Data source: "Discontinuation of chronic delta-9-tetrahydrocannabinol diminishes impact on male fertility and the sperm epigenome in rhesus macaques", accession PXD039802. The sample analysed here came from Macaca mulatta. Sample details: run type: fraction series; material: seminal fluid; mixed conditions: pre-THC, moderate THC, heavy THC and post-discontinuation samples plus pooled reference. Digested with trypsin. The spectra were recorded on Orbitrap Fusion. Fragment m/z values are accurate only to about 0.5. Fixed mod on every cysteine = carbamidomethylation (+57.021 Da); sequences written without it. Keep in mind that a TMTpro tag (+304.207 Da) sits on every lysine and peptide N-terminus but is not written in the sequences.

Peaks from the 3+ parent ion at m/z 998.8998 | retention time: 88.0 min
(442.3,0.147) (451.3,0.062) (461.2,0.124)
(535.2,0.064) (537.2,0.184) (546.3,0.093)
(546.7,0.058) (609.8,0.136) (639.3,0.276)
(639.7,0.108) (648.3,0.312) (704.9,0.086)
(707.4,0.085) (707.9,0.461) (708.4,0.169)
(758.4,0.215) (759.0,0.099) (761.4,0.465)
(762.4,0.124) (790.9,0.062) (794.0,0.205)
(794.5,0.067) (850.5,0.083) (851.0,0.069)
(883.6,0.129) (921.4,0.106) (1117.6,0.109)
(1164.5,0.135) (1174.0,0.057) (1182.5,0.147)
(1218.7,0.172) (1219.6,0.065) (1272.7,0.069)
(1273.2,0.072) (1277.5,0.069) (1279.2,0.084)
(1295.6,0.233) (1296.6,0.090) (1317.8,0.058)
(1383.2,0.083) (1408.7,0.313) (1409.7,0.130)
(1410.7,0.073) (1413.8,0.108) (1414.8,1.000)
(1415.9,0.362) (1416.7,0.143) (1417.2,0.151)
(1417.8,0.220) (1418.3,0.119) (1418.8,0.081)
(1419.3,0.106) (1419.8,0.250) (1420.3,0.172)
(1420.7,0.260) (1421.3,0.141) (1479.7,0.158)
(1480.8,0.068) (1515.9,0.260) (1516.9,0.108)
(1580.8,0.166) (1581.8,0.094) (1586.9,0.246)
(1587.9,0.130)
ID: TEIICCTLIATPVGYDKK - confident
Formula: C115[13C]21H227N25[15N]6O38S2 | Calculated monoisotopic mass: 2993.6751 Da | Observed mass: 2993.678 Da | Order not fixed by the main ion series: T1-E2, C6-T7, G14-D16
Matched peaks: 451.3: y1, 883.6: y2, 442.3: y2++, 1218.7: y5, 609.8: y5++, 1317.8: y6, 1414.8: y7, 707.9: y7++, 1515.9: y8, 758.4: y8++, 1586.9: y9, 794.0: y9++, 850.5: y10++, 1117.6: y14++, 1174.0: y15++, 535.2: b2, 648.3: b3, 761.4: b4, 921.4: b5, 1182.5: b7, 1295.6: b8, 1408.7: b9, 704.9: b9++, 1479.7: b10, 1580.8: b11, 790.9: b11++, 1273.2: b17++, 1164.5: b7-H2O, 1277.5: b8-H2O, 762.4: b4 iso1, 1219.6: y5 iso1, 1296.6: b8 iso1, 1409.7: b9 iso1, 1415.9: y7 iso1, 1480.8: b10 iso1, 1516.9: y8 iso1, 1581.8: b11 iso1, 1587.9: y9 iso1